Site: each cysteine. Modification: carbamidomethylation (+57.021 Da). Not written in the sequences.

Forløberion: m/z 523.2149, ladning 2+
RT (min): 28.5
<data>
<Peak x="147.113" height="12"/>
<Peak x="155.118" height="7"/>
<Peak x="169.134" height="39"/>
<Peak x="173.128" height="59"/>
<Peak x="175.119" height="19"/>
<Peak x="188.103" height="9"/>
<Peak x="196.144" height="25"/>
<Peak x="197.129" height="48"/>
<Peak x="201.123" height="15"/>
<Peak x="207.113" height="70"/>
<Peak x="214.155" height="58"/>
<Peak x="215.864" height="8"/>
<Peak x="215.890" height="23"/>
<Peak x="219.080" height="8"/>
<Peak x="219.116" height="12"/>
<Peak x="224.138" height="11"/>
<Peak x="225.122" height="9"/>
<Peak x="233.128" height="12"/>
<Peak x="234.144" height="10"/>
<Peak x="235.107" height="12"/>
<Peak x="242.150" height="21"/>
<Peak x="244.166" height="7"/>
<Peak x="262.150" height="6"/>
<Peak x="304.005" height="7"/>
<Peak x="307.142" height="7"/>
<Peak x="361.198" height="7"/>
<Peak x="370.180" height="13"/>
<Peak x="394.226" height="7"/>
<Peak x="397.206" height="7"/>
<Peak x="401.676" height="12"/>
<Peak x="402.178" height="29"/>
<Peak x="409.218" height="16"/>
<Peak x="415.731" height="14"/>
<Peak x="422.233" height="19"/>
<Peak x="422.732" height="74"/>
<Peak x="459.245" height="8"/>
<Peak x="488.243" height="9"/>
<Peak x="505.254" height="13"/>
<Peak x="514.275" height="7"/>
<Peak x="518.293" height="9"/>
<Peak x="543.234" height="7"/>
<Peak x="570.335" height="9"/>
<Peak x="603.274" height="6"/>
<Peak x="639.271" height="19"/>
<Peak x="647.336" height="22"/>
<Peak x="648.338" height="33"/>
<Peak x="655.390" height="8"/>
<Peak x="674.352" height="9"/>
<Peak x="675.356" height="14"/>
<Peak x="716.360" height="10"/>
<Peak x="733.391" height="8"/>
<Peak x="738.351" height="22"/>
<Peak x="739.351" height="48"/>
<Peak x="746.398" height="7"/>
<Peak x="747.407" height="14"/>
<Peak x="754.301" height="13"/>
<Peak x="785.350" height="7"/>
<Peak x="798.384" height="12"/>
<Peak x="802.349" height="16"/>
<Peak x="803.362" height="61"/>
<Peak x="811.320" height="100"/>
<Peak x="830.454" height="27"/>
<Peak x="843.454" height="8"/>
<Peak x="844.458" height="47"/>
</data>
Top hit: AYGDDDFSR, secure, 99%
PTMs: none; Chemical formula: C44H60N12O18; Precursor mass error: +0.4 ppm; Explained intensity: 20%; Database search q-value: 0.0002; From protein: SAP30 binding protein (SAP30BP, Q0P5C1); Residues: 45-53; Organism: Bos taurus; Precursor neutral mass: 1044.415 Da; Order not fixed by the main ion series: A1-Y2
Assignments:
175.119  y1
207.113  a2
235.107  b2
262.150  y2
409.218  y3
639.271  y5
754.301  y6
811.320  y7
Probably co-isolated: TVPVEAVNSK (2+, m/z 522.29): y1 147.113, b2 201.123, y2 234.144, y5 518.293, y6 647.336, y7 746.398, y8 843.454

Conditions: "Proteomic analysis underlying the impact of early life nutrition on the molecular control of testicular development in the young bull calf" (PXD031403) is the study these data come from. The sample was taken from Bos taurus. Testis tissue homogenized, digested with PreOmics iST kit; label-free DDA on Q Exactive HF-X with M-Class UPLC, C18 column, 85 min gradient. Experimental condition: material: testes parenchyma. Cleavage enzyme: trypsin. The experiment used HCD for fragmentation.